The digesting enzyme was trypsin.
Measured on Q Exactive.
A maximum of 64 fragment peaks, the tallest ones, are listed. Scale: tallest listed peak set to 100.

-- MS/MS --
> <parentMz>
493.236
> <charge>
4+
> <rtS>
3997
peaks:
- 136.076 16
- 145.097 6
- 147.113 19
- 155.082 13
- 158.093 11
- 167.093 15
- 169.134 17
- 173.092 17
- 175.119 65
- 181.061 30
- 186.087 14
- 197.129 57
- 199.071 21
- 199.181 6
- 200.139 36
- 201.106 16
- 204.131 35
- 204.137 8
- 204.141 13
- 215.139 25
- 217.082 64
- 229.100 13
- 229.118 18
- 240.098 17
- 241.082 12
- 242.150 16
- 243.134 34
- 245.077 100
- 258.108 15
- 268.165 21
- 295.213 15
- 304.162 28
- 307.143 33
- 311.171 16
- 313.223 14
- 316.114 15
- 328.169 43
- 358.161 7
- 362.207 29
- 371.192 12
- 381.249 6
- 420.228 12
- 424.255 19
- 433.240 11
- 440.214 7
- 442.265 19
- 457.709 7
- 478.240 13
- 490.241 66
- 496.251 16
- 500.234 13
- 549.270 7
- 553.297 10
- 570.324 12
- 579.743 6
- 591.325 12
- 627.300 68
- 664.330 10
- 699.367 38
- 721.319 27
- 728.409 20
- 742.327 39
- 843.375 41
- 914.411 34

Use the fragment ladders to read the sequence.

The precursor ion at m/z 493.236 carries charge 4+, so its neutral mass is 1968.915 Da.

y ions: C-terminus first, starting mass water plus a proton (19.018):
y1 175.119: +156.101 = R
y2 304.162: +129.043 = E
y3 490.241: +186.079 = W
y4 627.300: +137.059 = H
y5 742.327: +115.027 = D
y6 843.375: +101.048 = T
y7 914.411: +71.036 = A
Subtracting the last y ion from MH+: 1055.51 = residues not identified by this step

We read the b series from the N-terminus, starting from a proton (1.007):
b2 200.139: +199.132 = a gap that may be A + K (this step gives no order)
b3 313.223: +113.084 = L/I
b4 442.265: +129.042 = E
b5 570.324: +128.059 = Q
b6 699.367: +129.043 = E

Given the precursor mass, the b ion at 699.367 and the y ion at 914.411 break bonds that are 357.15 apart: residues not identified by this step

The steps fix [199.132]LEQE[357.15]ATDHWER, where a mass stands for residues that they leave open. L stands for leucine or isoleucine, which have the same mass.

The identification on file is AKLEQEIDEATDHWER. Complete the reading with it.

AK accounts for the 199.132 gap (calc. 199.132).
IDE accounts for the 357.15 gap (calc. 357.154).
Whole peptide: calculated 1968.918 Da, measured 1968.915.

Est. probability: 0.99
Interpreted peaks:
158.093: y1-NH3
175.119: y1
200.139: b2
295.213: b3-H2O
304.162: y2
313.223: b3
316.114: int. DEA
358.161: int. EID
371.192: int. LEQ
424.255: b4-H2O
442.265: b4
457.709: y7²⁺
490.241: y3
500.234: int. LEQE
553.297: b5-NH3
570.324: b5
579.743: y9²⁺
627.300: y4
699.367: b6
742.327: y5
843.375: y6
914.411: y7